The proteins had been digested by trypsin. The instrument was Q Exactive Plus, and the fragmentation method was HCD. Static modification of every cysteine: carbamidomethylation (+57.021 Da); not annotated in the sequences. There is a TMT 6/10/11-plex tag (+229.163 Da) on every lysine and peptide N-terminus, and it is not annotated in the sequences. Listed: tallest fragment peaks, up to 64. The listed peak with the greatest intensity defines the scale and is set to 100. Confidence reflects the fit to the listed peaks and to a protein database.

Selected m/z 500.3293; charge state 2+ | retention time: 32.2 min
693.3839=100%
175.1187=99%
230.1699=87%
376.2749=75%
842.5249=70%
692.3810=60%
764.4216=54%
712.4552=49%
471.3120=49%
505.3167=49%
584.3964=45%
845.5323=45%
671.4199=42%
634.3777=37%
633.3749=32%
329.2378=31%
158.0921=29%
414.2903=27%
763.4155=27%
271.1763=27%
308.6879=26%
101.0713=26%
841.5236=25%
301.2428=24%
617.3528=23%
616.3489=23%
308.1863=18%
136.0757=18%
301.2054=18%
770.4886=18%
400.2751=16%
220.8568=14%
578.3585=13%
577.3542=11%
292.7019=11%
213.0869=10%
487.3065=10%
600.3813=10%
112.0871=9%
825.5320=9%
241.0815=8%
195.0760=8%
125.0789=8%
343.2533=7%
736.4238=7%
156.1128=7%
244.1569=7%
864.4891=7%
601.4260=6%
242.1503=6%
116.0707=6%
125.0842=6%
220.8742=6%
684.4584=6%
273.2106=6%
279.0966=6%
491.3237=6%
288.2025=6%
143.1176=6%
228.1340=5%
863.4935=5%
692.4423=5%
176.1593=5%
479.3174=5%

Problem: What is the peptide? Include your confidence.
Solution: VAALQLR
Conf.: almost certain

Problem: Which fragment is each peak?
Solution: 101.0713 immonium Q, 112.0871 immonium R-NH3, 158.0921 y1-NH3, 175.1187 y1, 230.1699 whole tag, 271.1763 y2-NH3, 288.2025 y2, 301.2428 a1, 329.2378 b1, 400.2751 b2, 471.3120 b3, 491.3237 precursor-H2O++, 584.3964 b4, 600.3813 y5, 671.4199 y6, 684.4584 a5, 712.4552 b5, 825.5320 b6

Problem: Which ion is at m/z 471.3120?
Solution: The peak at m/z 471.3120 is the ion b3, which here means the first 3 residues (VAA), charge 1+.